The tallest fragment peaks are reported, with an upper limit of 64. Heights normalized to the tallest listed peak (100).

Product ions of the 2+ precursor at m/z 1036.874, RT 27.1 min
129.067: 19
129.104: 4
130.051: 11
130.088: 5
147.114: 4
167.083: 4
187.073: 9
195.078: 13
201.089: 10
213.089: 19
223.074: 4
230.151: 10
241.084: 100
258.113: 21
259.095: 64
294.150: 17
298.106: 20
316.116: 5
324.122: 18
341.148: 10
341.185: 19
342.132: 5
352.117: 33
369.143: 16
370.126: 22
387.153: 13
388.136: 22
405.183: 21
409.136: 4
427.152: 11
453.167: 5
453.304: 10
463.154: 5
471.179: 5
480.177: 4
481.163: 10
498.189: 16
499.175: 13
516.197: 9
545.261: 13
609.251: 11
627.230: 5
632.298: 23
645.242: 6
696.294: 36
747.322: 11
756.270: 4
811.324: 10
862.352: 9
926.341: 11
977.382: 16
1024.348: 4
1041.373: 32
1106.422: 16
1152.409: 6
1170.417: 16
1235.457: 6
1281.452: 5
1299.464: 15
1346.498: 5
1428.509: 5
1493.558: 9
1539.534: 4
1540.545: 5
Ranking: {"GAEEEEEEEDDDSGEEM[Oxidation]K": "secure, 99%"}
Modified residues: oxidation on M17; Share of listed intensity explained: 56%; Bonds covered: 14 of 17; Protein: Dematin (DMTN, Q08495); Location: 214-231; Observed mass: 2071.733 Da
Fragment ions:
129.067: 19 <b2>
129.104: 4 <y1-18>
130.051: 11 <?>
130.088: 5 <y1-17>
147.114: 4 <y1>
167.083: 4 <?>
187.073: 9 <?>
195.078: 13 <?>
201.089: 10 <?>
213.089: 19 <?>
223.074: 4 <?>
230.151: 10 <y2-64>
241.084: 100 <?>
258.113: 21 <b3>
259.095: 64 <?>
294.150: 17 <y2>
298.106: 20 <int GEE-18>
316.116: 5 <int GEE>
324.122: 18 <?>
341.148: 10 <?>
341.185: 19 <?>
342.132: 5 <?>
352.117: 33 <?>
369.143: 16 <b4-18>
370.126: 22 <int EEE-18>
387.153: 13 <b4>
388.136: 22 <int EEE>
405.183: 21 <y3-18>
409.136: 4 <?>
427.152: 11 <?>
453.167: 5 <?>
453.304: 10 <?>
463.154: 5 <int GEEM[Oxidation]>
471.179: 5 <?>
480.177: 4 <?>
481.163: 10 <?>
498.189: 16 <b5-18>
499.175: 13 <?>
516.197: 9 <b5>
545.261: 13 <y5-64>
609.251: 11 <y5>
627.230: 5 <b6-18>
632.298: 23 <y6-64>
645.242: 6 <b6>
696.294: 36 <y6>
747.322: 11 <y7-64>
756.270: 4 <b7-18>
811.324: 10 <y7>
862.352: 9 <y8-64>
926.341: 11 <y8>
977.382: 16 <y9-64>
1024.348: 4 <y9-17>
1041.373: 32 <y9>
1106.422: 16 <y10-64>
1152.409: 6 <y10-18>
1170.417: 16 <y10>
1235.457: 6 <?>
1281.452: 5 <y11-18>
1299.464: 15 <y11>
1346.498: 5 <?>
1428.509: 5 <y12>
1493.558: 9 <y13-64>
1539.534: 4 <y13-18>
1540.545: 5 <y13-17>

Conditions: Sample species: Homo sapiens. Protease used: trypsin. Spectra were acquired by HCD fragmentation.